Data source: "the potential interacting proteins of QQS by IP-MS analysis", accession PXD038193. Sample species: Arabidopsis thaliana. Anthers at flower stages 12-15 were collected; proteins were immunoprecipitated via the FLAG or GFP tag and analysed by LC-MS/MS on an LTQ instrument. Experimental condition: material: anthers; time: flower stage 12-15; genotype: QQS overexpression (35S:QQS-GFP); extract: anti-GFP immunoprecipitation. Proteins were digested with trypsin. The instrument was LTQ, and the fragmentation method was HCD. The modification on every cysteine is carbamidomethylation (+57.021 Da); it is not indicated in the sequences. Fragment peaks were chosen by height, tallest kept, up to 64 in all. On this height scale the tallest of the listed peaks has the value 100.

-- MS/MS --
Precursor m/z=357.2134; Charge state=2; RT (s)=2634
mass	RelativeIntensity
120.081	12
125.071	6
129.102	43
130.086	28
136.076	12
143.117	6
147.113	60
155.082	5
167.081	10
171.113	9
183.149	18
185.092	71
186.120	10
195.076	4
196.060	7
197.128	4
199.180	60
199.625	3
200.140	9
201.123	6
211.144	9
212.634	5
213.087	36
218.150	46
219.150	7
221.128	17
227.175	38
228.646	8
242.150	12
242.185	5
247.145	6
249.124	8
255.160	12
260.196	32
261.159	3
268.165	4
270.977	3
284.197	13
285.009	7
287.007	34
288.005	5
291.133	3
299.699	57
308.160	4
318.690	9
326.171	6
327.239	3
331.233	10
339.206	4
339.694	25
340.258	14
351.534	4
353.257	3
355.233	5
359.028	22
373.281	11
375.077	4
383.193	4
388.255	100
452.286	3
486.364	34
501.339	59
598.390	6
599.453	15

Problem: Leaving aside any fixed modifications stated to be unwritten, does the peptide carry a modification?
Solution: No, none to report.

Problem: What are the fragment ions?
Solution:
388.255	y4
185.092	a2
147.113	y1
501.339	y5
299.699	y6++
218.150	y2
129.102	y1-H2O
213.087	b2
130.086	y1-NH3
183.149	internal PL-CO
284.197	internal LGL
242.150	internal GLA
331.233	y3
186.120	y4-NH3++
171.113	internal LG
200.140	y2-H2O
211.144	internal PL
219.150	y2 isotope
143.117	internal LG-CO
201.123	y2-NH3
598.390	y6
326.171	b3
355.233	internal LGLA
383.193	b4
195.076	b2-H2O
308.160	b3-H2O
268.165	internal PLG
452.286	internal PLGLA

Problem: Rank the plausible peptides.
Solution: DPLGLAK (confident)

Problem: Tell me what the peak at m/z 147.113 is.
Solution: At m/z 147.113: y1, corresponding to the last residue (K), charge 1+.

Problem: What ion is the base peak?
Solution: m/z: 388.255 | Ion: y4 | Description: the last 4 residues (GLAK), charge 1+

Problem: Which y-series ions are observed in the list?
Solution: y1, y2, y3, y4, y5 and y6.